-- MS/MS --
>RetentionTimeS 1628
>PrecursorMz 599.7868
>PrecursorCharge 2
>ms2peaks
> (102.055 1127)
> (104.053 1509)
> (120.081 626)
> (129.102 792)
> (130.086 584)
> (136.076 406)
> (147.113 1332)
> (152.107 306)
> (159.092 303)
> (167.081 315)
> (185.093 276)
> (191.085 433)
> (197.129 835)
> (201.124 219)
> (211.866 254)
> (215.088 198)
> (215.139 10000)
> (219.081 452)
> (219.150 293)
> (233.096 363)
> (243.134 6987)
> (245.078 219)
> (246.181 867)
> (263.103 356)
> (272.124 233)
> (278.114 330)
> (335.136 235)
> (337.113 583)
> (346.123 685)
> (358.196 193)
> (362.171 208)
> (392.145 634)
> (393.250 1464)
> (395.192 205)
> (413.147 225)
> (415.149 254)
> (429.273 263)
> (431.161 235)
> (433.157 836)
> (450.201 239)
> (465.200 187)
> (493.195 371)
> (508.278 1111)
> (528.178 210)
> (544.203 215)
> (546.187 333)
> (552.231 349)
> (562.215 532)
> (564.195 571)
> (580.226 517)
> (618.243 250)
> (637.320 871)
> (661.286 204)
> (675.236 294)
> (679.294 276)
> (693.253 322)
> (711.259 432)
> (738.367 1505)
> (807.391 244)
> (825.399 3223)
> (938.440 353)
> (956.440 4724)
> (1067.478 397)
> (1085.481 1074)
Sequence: LEMSTEDFVK (99%)
Modified residues: none
Formula: C52H83N11O19S
Theoretical neutral mass: 1197.5587 Da
Precursor mass error: +0.3 ppm
Intensity explained: 78%
Cleavages seen: 9 of 9
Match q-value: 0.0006
Protein's organism: Saccharomyces cerevisiae
Measured neutral mass: 1197.559 Da
Peak identities:
ion	m/z
E immonium	102.06
M immonium	104.05
F immonium	120.08
y1-H2O+	129.10
y1-NH3+	130.09
y1+	147.11
internal MS-CO	191.09
a2+	215.14
internal MS	219.08
b2+	243.13
internal ED	245.08
y2+	246.18
internal DF	263.10
internal TED	346.12
internal DFV	362.17
internal EDF	392.15
y3+	393.25
internal STED	433.16
internal TEDF	493.20
y4+	508.28
y5+	637.32
y6+	738.37
y7-H2O+	807.39
y7+	825.40
y8+	956.44
y9-H2O+	1067.48
y9+	1085.48

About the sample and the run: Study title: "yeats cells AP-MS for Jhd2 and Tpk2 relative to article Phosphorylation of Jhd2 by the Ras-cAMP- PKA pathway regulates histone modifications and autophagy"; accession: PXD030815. The sample derives from Saccharomyces cerevisiae. Sample details: material: affinity-purified protein complexes from cell lysate; medium: YPD rich medium; time: grown to OD600 1.0; extract: anti-FLAG or IgG bead affinity purification, on-bead trypsin digest. The digesting enzyme was trypsin. MS instrument: Q Exactive HF | fragmentation: HCD.